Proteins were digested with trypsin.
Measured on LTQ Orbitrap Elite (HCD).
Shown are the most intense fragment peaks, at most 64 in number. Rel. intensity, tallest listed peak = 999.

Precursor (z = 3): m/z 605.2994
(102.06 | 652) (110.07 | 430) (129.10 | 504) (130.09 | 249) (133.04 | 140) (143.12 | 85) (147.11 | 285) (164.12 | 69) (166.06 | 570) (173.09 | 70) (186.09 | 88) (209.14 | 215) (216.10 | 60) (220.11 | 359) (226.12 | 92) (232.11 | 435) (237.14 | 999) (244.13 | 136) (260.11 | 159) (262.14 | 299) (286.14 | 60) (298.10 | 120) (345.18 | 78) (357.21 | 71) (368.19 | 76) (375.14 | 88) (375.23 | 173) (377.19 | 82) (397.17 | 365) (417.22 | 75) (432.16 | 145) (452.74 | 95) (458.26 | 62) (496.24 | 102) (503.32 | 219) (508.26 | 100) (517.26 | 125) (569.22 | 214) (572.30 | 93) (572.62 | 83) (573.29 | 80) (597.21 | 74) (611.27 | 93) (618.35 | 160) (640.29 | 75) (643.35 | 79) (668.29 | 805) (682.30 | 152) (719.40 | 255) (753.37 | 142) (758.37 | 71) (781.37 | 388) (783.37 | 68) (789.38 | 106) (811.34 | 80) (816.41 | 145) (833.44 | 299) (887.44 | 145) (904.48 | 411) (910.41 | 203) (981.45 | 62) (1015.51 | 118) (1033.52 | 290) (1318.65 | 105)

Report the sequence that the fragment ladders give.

Neutral mass 1812.876 Da (precursor m/z 605.2994, 3+).

y ladder, starting at 19.018 for water plus a proton, read from the C-terminus:
y1 147.11: +128.09 = K
y2 262.14: +115.03 = D
y3 375.23: +113.09 = L/I
y4 503.32: +128.09 = K
y5 618.35: +115.03 = D
y6 719.40: +101.05 = T
y7 833.44: +114.04 = N
y8 904.48: +71.04 = A
y9 1033.52: +129.04 = E
y? 1318.65: +285.13 = tentatively E + R, or V + W, order unknown
End of the y ladder to MH+: 495.23 = an unread stretch

For the b series, read from the N-terminus and start from a proton (1.007):
b2 237.14: +236.13 = tentatively H + V, order unknown
b3 397.17: +160.03 = C(+57.02)
b4 496.24: +99.07 = V
b5 611.27: +115.03 = D
b6 668.29: +57.02 = G
b7 781.37: +113.08 = L/I
b8 910.41: +129.04 = E
b9 981.45: +71.04 = A

What the steps support is <gap 236.13>C(+57.02)VDGLEANTDKLDK; they leave the rest open. L = Leu or Ile.

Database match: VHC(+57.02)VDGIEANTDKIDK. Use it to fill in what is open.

236.13 Da is VH, whose residues add up to 236.127.
Its calculated mass is 1812.868 Da, and the precursor gives 1812.876.

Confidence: 99%
Assigned peaks: b2 (237.14) | b6 (668.29) | E immonium (102.06) | y1-H2O (129.10) | C(+57.02)V-CO internal (232.11) | H immonium (110.07) | y8 (904.48) | b7 (781.37) | b3 (397.17) | y2 (262.14) | y7 (833.44) | y9 (1033.52) | y1 (147.11) | y6 (719.40) | y1-NH3 (130.09) | y4 (503.32) | a2 (209.14) | b8 (910.41) | y3 (375.23) | y5 (618.35) | C(+57.02)V internal (260.11) | y7-NH3 (816.41) | C(+57.02)VDG internal (432.16) | y8-NH3 (887.44) | a7 (753.37) | C(cam) immonium (133.04) | y2-H2O (244.13) | HC(+57.02) internal (298.10) | y9-H2O (1015.51) | y14(2+) (789.38) | y12 (1318.65) | b4 (496.24) | y9-H2O(2+) (508.26) | y8(2+) (452.74) | b5 (611.27) | C(+57.02)VD internal (375.14) | AN internal (186.09) | TDK internal (345.18) | y7(2+) (417.22) | y3-H2O (357.21) | TDKI internal (458.26) | b9 (981.45) | DGI internal (286.14) | NT internal (216.10)